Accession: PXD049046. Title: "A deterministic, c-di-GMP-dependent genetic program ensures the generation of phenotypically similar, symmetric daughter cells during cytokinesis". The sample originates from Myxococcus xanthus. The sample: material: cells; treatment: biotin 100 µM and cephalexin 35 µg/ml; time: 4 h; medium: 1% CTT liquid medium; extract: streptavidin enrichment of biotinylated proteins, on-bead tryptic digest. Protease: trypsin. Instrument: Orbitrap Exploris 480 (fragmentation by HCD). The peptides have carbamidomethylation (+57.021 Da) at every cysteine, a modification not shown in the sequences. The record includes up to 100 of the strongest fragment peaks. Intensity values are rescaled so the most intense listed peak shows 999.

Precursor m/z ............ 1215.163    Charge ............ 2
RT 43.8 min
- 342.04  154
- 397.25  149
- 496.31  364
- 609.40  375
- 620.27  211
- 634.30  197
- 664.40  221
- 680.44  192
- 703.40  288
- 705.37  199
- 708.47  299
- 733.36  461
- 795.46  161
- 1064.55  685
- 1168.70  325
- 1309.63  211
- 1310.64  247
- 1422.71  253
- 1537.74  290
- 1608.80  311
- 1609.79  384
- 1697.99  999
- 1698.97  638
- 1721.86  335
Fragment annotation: {"664.40": "y(6)+", "1064.55": "y(10)+", "1309.63": "y(12)+ +NM", "1422.71": "y(13)+ +I", "1537.74": "y(14)+ +D", "1608.80": "y(15)+ +A", "1721.86": "y(16)+ +I", "496.31": "b(5)+", "609.40": "b(6)+ +L", "708.47": "b(7)+ +V", "1310.64": "y(12)+ 13C"}
Top hit: LVPVSLVIADINMPGMDGITFVK (prob. 90%)
Modified residues: none; Calculated monoisotopic mass: 2428.3110 Da; Cleavages seen: 9 of 22; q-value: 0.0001; Source protein: Response regulator (BHS09_30180, A0A4Y6D2A8); Taxon: Myxococcus xanthus; Order not fixed by the main ion series: L1-S5, N12-M13, P14-D17, G18-K23